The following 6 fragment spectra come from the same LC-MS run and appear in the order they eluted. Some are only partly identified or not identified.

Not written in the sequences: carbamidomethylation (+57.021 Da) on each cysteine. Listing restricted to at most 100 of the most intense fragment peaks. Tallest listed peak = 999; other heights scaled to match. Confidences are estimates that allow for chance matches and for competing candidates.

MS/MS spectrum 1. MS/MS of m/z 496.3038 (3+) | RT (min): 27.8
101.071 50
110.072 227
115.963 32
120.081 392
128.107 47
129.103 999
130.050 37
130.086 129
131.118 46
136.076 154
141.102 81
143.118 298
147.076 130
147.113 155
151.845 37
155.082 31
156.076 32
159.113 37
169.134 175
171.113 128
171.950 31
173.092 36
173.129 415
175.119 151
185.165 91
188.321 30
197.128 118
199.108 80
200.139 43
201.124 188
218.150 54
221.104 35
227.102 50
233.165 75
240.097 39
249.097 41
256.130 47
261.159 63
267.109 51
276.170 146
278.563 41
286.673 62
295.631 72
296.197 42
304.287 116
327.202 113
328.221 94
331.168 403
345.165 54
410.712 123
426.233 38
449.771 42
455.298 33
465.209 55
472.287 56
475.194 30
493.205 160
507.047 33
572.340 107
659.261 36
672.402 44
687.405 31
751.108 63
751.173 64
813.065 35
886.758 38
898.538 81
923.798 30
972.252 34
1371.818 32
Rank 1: LSLFKPTKPASVAK
Reliability: 95%
Modified residues: none; From protein: Acyl-coenzyme A oxidase (A0A1I8JCL7)
Peak assignments:
147.113 → y1
218.150 → y2
159.113 → y3++
572.340 → y6
286.673 → y6++
898.538 → y9
449.771 → y9++
687.405 → y13++
201.124 → b2
129.103 → y1-H2O
130.086 → y1-NH3
200.139 → y2-H2O
296.197 → b3-H2O
173.129 → a2
256.130 → internal PAS
327.202 → internal KPT
426.233 → internal PASVA
455.298 → internal KPTK
120.081 → imm. F

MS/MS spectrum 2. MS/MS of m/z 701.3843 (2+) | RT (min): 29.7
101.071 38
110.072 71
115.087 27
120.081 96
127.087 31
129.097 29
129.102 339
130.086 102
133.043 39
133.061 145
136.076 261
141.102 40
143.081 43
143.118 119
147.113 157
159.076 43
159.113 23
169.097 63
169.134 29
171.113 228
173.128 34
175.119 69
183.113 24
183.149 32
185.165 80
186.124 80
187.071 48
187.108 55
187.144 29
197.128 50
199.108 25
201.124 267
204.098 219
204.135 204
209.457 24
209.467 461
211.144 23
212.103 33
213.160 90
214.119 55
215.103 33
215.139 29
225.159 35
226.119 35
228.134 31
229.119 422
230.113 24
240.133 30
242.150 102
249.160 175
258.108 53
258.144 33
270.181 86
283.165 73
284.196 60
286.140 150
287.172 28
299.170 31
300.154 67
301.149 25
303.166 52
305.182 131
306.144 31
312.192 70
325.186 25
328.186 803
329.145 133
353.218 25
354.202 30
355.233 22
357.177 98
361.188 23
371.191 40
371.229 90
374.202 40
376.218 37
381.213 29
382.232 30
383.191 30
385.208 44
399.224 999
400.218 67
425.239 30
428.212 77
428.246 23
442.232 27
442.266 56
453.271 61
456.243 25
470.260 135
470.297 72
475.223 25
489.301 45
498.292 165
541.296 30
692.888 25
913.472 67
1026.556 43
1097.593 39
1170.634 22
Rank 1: VNDTIRVDLATGK
Reliability: 80%
Lower-ranked matches: something unlisted (confidence 20%)
Peak assignments:
147.113 → y1
204.135 → y2
305.182 → y3
376.218 → y4
489.301 → y5
214.119 → b2
329.145 → b3
913.472 → b8
1026.556 → b9
1097.593 → b10
129.102 → y1-H2O
130.086 → y1-NH3
187.108 → y2-NH3
287.172 → y3-H2O
186.124 → a2
301.149 → a3

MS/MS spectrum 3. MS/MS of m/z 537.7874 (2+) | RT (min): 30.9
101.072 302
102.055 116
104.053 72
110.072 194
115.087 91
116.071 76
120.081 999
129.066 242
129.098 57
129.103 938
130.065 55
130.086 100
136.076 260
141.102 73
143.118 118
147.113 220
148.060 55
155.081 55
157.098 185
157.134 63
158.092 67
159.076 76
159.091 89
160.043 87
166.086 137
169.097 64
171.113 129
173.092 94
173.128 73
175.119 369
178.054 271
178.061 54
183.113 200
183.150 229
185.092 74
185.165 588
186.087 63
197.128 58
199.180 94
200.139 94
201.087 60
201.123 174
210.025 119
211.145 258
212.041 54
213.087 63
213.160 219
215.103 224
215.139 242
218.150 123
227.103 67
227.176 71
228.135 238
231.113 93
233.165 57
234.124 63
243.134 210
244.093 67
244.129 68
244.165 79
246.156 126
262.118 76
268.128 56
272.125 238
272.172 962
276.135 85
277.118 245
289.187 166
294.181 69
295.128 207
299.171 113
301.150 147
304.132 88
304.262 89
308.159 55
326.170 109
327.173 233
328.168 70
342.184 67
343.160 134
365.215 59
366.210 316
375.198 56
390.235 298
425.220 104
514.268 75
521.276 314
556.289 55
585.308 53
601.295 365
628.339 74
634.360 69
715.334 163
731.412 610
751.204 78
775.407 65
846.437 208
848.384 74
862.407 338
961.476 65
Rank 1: IVFNPEEAR
Reliability: 85%
Lower-ranked matches: something unlisted (confidence 15%)
Modified residues: none
Peak assignments:
175.119 → y1
246.156 → y2
375.198 → y3
601.295 → y5
301.150 → y5++
715.334 → y6
862.407 → y7
961.476 → y8
213.160 → b2
158.092 → y1-NH3
185.165 → a2
102.055 → imm. E
120.081 → imm. F

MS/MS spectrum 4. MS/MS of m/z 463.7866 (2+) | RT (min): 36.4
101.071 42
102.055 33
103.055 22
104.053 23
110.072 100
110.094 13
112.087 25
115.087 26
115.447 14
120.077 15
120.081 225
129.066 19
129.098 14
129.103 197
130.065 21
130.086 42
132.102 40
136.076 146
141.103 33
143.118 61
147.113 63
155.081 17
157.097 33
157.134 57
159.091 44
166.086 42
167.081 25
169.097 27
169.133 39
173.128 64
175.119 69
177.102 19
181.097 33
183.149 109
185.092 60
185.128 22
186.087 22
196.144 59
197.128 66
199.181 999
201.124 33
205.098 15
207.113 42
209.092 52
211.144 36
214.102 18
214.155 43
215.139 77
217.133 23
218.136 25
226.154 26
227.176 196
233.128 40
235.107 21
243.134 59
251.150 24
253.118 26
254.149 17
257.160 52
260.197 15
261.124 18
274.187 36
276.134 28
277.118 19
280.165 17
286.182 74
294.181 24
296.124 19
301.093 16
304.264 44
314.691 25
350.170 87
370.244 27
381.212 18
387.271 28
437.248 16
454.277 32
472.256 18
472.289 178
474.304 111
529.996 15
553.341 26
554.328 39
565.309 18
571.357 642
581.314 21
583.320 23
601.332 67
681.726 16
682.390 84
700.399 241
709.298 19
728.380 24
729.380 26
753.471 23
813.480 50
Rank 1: ELLPSIVR
Reliability: 90%
Modified residues: none
Peak assignments:
175.119 → y1
274.187 → y2
387.271 → y3
474.304 → y4
571.357 → y5
286.182 → y5++
243.134 → b2
257.160 → y2-NH3
370.244 → y3-NH3
553.341 → y5-H2O
554.328 → y5-NH3
102.055 → a1
215.139 → a2
112.087 → imm. R-NH3

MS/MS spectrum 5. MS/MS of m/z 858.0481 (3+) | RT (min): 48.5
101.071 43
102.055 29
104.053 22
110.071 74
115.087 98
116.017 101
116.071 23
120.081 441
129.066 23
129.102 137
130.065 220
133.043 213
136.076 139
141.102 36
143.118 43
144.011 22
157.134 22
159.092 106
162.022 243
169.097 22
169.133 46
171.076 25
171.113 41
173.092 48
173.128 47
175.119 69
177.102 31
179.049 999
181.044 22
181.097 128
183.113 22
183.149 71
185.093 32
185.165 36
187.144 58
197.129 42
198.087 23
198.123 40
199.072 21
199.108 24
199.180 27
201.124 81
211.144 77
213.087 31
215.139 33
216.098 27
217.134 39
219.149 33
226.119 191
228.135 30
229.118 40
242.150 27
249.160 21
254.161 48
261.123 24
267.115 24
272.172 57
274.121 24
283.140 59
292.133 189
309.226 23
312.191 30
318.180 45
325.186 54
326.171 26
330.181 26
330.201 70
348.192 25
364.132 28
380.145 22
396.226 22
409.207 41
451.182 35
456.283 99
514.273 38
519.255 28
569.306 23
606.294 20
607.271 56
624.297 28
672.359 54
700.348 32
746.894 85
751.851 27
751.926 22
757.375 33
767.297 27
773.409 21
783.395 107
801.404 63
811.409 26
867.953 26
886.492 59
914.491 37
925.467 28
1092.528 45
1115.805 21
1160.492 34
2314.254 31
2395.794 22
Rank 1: no confident match

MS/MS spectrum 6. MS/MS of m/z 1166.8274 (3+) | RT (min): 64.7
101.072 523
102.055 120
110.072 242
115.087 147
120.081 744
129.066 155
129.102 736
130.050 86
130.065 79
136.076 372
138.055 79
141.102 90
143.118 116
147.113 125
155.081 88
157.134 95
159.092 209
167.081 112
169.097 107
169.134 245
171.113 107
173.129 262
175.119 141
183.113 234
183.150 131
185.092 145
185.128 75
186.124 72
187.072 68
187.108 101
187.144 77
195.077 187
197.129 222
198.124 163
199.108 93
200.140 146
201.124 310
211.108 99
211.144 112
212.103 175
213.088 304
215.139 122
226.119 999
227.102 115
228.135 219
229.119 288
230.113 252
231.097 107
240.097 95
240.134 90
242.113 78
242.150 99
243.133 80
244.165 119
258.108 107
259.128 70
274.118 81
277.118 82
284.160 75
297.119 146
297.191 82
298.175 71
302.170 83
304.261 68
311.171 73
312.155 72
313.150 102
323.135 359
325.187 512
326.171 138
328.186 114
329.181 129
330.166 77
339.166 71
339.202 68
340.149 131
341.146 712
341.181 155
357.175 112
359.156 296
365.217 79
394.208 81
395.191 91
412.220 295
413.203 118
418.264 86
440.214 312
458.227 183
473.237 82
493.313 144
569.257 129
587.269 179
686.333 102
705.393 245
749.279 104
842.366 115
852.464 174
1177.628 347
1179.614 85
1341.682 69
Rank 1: unassigned

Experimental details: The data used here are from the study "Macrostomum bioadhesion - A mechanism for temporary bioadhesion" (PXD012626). Sample from Macrostomum lignano. Proteins were cut into peptides with trypsin. The spectra come from Q Exactive, and fragmentation was by HCD.